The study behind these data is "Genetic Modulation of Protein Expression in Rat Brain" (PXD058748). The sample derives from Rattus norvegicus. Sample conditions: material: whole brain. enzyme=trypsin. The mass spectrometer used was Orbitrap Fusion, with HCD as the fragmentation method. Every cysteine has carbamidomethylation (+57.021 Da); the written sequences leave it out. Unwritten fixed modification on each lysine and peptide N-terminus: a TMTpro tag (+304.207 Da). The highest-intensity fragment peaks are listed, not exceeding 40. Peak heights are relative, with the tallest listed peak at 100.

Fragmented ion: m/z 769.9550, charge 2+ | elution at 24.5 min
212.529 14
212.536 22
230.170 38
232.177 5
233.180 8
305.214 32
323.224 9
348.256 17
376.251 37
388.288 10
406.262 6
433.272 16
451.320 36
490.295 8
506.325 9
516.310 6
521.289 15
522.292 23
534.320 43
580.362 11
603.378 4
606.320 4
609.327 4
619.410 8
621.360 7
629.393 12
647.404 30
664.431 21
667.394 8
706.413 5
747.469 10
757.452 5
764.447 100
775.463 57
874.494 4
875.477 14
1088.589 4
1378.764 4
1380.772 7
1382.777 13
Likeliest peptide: AGTLQPSEK (near certain, 99%)
Formula: C55[13C]14H117N13[15N]4O21
Mass error: -0.4 ppm
Explained intensity: 67%
Bonds covered: 8 of 8
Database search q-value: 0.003
Fragment ions: {"451.32": "y_1", "580.36": "y_2", "667.39": "y_3", "764.45": "y_4", "376.25": "b_1", "433.27": "b_2", "534.32": "b_3", "647.40": "b_4", "775.46": "b_5", "1088.59": "b_8", "874.49": "y_5-18", "875.48": "y_5-17", "516.31": "b_3-18", "629.39": "b_4-18", "757.45": "b_5-18", "348.26": "a_1", "506.33": "a_3", "619.41": "a_4", "747.47": "a_5", "305.21": "whole tag"}